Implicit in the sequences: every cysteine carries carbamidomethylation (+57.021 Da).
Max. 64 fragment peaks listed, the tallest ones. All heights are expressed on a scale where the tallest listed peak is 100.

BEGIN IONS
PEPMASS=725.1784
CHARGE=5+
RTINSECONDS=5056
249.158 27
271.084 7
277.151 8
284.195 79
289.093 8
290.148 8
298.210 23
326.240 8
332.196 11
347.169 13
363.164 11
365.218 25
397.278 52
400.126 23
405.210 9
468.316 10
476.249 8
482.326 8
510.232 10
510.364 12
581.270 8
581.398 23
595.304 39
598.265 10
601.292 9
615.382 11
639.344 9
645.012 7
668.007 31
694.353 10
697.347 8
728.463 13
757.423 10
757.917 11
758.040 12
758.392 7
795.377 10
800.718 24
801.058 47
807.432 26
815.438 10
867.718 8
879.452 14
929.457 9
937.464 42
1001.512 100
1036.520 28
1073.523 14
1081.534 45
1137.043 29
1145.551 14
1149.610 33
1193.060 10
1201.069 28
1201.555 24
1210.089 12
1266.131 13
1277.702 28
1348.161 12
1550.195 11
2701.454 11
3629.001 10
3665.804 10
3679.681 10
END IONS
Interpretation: ALVLIAFAQYLQ[+0.9840]QCPFEDHVKLVNEVTEFAK [tentative]; or ALVLIAFAQ[+0.9840]YLQQCPFEDHVKLVNEVTEFAK [doubtful]; or ALVLIAFAQYLQQCPFEDHVKLVNEVTEFAK isolated at M+1 [doubtful]
From protein: Albumin (ALB, P02768); Position in protein: 45-75; Species: Homo sapiens; Neutral mass: 3620.856 Da
Ions assigned, taking the likeliest candidate:
249.16 → YL-CO internal
277.15 → YL internal
284.20 → b3
289.09 → QC internal
290.15 → AFA internal
298.21 → LIA internal
326.24 → LVL internal
332.20 → IAF internal
347.17 → FAQ internal
363.16 → AQY internal
365.22 → y3
397.28 → b4
405.21 → QYL internal
476.25 → y4-H2O
510.23 → FAQY internal
510.36 → b5
581.40 → b6
595.30 → y5
639.34 → y11^2
668.01 → y17^3
728.46 → b7
757.42 → y13^2
757.92 → y13^2 isotope
879.45 → y15^2
937.46 → y8
1001.51 → y17^2
1036.52 → y9
1081.53 → y18^2
1137.04 → y19-NH3^2
1145.55 → y19^2
1149.61 → y10
1201.07 → y20-H2O^2
1201.56 → y20-NH3^2
1210.09 → y20^2
1277.70 → y11
1348.16 → y22^2

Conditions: Taxon: Homo sapiens. Recorded for this sample: material: urine; method: MStern blot, Q Exactive, 75 min gradient, DDA. The peptides result from digestion with trypsin. Note that fragmentation was by HCD.